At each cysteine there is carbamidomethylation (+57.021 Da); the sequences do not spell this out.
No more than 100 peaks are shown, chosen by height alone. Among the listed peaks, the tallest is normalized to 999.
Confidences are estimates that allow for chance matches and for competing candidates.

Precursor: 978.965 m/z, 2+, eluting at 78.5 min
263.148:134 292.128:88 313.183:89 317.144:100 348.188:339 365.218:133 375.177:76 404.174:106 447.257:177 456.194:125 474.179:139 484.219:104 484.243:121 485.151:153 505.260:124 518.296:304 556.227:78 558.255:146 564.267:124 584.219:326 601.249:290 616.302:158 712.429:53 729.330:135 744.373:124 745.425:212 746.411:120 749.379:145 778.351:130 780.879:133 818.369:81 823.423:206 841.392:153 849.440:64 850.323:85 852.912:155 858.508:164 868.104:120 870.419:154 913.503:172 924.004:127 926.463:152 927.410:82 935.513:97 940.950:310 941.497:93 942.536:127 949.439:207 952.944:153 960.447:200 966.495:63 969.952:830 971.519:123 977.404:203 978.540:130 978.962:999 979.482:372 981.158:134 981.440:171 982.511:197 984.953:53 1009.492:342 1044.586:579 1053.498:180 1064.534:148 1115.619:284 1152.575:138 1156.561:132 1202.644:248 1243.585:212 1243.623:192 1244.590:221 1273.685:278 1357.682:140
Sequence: QEEDVLSFWTEIDAFK, 90%
Chemical formula: C90H129N19O30
Calculated monoisotopic mass: 1955.9153 Da
Intensity explained: 34%
Backbone bonds with an ion: 6 of 15
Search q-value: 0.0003
Observed mass: 1955.915 Da
Residues the ladder does not order: Q1-V5, T10-D13, A14-K16
Assignments:
  348.188 y3-NH3
  365.218 y3
  447.257 int(VLSF)
  485.151 b4-NH3
  505.260 y8^2
  584.219 b5-NH3
  601.249 b5
  823.423 y7
  841.392 y14-H2O^2
  969.952 p-H2O^2
  978.962 p^2
  1009.492 y8
  1156.561 y9
  1243.585 y10
  1244.590 y10 13C

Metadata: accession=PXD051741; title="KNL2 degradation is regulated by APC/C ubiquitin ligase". organism=Arabidopsis thaliana. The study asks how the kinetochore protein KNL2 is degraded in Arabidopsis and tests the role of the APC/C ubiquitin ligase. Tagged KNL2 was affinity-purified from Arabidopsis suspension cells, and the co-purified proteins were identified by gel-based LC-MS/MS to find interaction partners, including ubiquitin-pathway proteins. Experimental condition: extract: IgG bead affinity purification, in-gel tryptic digest. The digest was prepared with trypsin. The measurements were made on maXis.